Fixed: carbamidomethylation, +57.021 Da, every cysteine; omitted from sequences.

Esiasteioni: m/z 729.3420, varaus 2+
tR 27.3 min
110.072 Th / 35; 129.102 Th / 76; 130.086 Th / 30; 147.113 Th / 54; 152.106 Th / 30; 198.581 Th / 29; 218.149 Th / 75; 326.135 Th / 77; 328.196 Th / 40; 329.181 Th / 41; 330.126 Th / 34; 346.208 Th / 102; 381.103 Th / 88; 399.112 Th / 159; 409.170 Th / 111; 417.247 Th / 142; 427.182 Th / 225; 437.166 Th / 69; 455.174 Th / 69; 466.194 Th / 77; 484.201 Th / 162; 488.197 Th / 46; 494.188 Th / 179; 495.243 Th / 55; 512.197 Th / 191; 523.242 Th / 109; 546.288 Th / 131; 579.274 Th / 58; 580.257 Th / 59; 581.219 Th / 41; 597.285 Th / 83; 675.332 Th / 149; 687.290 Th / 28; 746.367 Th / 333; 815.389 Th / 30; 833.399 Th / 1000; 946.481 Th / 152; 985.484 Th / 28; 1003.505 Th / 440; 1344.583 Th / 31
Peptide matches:
- IN[Ammonia-loss]DEGLSAEEAQAK, moderate, 70%
Matched peaks:
110.072 Th / 35 ?; 129.102 Th / 76 y1-H2O; 130.086 Th / 30 y1-NH3; 147.113 Th / 54 y1; 152.106 Th / 30 ?; 198.581 Th / 29 ?; 218.149 Th / 75 y2; 326.135 Th / 77 b3; 328.196 Th / 40 y3-H2O; 329.181 Th / 41 y3-NH3; 330.126 Th / 34 int AEE; 346.208 Th / 102 y3; 381.103 Th / 88 ?; 399.112 Th / 159 int N[Ammonia-loss]DEG; 409.170 Th / 111 ?; 417.247 Th / 142 y4; 427.182 Th / 225 a4; 437.166 Th / 69 b4-H2O; 455.174 Th / 69 b4; 466.194 Th / 77 ?; 484.201 Th / 162 a5; 488.197 Th / 46 ?; 494.188 Th / 179 b5-H2O; 495.243 Th / 55 ?; 512.197 Th / 191 b5; 523.242 Th / 109 ?; 546.288 Th / 131 y5; 579.274 Th / 58 ?; 580.257 Th / 59 ?; 581.219 Th / 41 ?; 597.285 Th / 83 ?; 675.332 Th / 149 y6; 687.290 Th / 28 ?; 746.367 Th / 333 y7; 815.389 Th / 30 y8-H2O; 833.399 Th / 1000 y8; 946.481 Th / 152 y9; 985.484 Th / 28 y10-H2O; 1003.505 Th / 440 y10; 1344.583 Th / 31 y13

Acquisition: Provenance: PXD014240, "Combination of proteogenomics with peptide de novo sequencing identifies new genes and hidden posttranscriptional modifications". Taxon: Sordaria macrospora. Conditions of this sample: strain: R19027 (wild type); genotype: wild type; genome: PRJNA391581; material: mycelium; time: 7 days; medium: BMM liquid medium; method: trypsin digestion, pH 8. Protease for the digest: trypsin.